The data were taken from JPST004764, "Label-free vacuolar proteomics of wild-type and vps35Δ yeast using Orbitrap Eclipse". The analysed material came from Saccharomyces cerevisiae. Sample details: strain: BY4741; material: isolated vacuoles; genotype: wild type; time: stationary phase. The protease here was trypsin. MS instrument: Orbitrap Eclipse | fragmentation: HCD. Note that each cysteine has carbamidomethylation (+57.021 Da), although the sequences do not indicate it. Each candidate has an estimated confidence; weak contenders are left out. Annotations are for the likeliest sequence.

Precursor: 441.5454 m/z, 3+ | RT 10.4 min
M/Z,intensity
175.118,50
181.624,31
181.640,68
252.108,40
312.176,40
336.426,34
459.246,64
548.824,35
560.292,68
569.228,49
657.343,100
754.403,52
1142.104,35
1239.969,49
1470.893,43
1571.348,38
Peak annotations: 175.118 [y(1) +R], 312.176 [y(2) +H], 459.246 [y(3) +F], 560.292 [y(4) +T], 657.343 [y(5) +P], 754.403 [y(6) +P], 569.228 [b(5)], 252.108 [internal NH]
Match: DTNHTPPTFHR, 0.99
PTMs: none; Molecular formula: C57H83N19O18; Calculated mass: 1321.6163 Da; Precursor mass error: -1.5 ppm; Backbone bonds with an ion: 6 of 10; Species: Saccharomyces cerevisiae; Measured neutral mass: 1321.614 Da; Termini: one end was not made by the enzyme